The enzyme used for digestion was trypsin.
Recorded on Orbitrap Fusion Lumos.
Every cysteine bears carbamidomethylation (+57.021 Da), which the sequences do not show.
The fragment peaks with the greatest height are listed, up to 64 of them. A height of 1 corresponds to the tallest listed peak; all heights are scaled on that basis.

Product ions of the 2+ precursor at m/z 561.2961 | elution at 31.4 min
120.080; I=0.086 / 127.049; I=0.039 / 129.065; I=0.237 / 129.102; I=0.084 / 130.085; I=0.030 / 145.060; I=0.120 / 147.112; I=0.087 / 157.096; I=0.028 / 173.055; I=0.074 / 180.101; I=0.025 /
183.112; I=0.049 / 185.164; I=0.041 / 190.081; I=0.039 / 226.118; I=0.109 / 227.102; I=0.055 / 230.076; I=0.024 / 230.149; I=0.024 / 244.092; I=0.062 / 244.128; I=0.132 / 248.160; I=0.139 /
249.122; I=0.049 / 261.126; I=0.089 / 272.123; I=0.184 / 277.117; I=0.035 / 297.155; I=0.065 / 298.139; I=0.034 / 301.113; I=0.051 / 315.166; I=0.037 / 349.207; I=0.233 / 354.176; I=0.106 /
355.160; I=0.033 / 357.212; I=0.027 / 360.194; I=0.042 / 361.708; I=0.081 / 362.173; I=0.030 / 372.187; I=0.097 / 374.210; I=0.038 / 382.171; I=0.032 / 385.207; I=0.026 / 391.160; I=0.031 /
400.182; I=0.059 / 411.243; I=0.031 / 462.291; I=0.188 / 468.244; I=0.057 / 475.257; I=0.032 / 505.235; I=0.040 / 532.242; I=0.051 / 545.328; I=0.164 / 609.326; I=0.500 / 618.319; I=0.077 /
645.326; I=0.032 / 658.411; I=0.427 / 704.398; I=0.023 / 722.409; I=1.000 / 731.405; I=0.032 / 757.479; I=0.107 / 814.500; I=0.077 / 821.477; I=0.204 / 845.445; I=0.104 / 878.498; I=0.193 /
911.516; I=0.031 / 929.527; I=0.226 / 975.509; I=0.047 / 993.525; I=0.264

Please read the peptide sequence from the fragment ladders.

A precursor at m/z 561.2961 with charge 2+ means a neutral mass of 1120.578 Da.

y series, C-terminal residue first, counted from water plus a proton (19.018):
y1 147.112: +128.094 = K
y2 248.160: +101.048 = T
y3 349.207: +101.047 = T
y4 462.291: +113.084 = L/I
y5 609.326: +147.035 = M(+15.99)
y6 722.409: +113.083 = L/I
y7 821.477: +99.068 = V
y8 878.498: +57.021 = G
y9 993.525: +115.027 = a mass that would fit D
From the last y ion up to MH+: 128.06 = possibly Q, or A + G

We read the b series from the N-terminus, starting from a proton (1.007):
b? 129.065: +128.058 = possibly Q, or A + G
b? 244.092: +115.027 = a mass that would fit D
b? 301.113: +57.021 = G
b? 400.182: +99.069 = V

The steps fix [128.058][115.027]GVLM(ox)LTTK, where a mass stands for residues that they leave open. Each L may be isoleucine.

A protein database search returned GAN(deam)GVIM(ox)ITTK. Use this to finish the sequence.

The gap of 128.058 is GA, calculated 128.059.
The gap of 115.027 is N(deam), calculated 115.027.
The whole peptide comes to 1120.580 Da, against 1120.578 measured.

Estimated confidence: secure, 99%
What each peak is:
b2: 129.065
y1-18: 129.102
y1-17: 130.085
N(deam)G-28 internal: 145.060
y1: 147.112
GV internal: 157.096
N(deam)G internal: 173.055
y2-18: 230.149
b3: 244.092
y2: 248.160
IM(ox) internal: 261.126
N(deam)GV internal: 272.123
b4: 301.113
y3: 349.207
VIM(ox) internal: 360.194
y6(2+): 361.708
M(ox)IT internal: 362.173
a5: 372.187
IM(ox)I internal: 374.210
b5-18: 382.171
N(deam)GVI internal: 385.207
b5: 400.182
y7(2+): 411.243
y4: 462.291
IM(ox)IT internal: 475.257
y5-64: 545.328
y5: 609.326
y6-64: 658.411
y6-18: 704.398
y6: 722.409
y7-64: 757.479
y8-64: 814.500
y7: 821.477
y8: 878.498
y9-64: 929.527
y9-18: 975.509
y9: 993.525